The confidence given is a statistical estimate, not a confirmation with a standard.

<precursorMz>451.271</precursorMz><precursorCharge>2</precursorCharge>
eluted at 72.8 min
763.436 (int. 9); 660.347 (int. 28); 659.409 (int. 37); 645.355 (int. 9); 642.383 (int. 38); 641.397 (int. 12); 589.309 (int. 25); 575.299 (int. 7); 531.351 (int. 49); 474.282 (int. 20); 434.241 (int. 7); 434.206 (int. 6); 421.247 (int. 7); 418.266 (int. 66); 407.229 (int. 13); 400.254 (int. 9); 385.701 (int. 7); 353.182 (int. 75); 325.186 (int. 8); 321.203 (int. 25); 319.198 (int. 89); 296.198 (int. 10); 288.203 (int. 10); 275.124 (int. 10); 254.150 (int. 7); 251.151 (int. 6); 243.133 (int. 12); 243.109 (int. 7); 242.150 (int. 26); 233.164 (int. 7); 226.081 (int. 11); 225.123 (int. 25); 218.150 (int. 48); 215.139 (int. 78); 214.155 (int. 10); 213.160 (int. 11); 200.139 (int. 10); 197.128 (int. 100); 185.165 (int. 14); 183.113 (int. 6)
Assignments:
218.150 y2
319.198 y3
418.266 y4
531.351 y5
659.409 y6
243.133 b2
200.139 y2-H2O
400.254 y4-H2O
641.397 y6-H2O
642.383 y6-NH3
321.203 y6-H2O^2
225.123 b2-H2O
353.182 b3-H2O
215.139 a2
185.165 int IV-CO
213.160 int IV
214.155 int LQ-CO
242.150 int LQ
Leading candidate: ELQIVTAK (secure, 99%)
PTMs: none
Elemental formula: C40H72N10O13
Theoretical neutral mass: 900.5280 Da
Taxon: Chlorobaculum tepidum
Order not shown by the fragments: E1-L2, A7-K8

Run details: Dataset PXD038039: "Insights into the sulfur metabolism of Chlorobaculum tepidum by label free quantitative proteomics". The sample is from Chlorobaculum tepidum TLS. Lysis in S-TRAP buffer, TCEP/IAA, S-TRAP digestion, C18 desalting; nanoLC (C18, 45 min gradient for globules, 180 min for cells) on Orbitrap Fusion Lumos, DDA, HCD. The sample: material: whole cell lysate; time: 40 hours post incubation. Protease used: trypsin. The fragmentation method was HCD.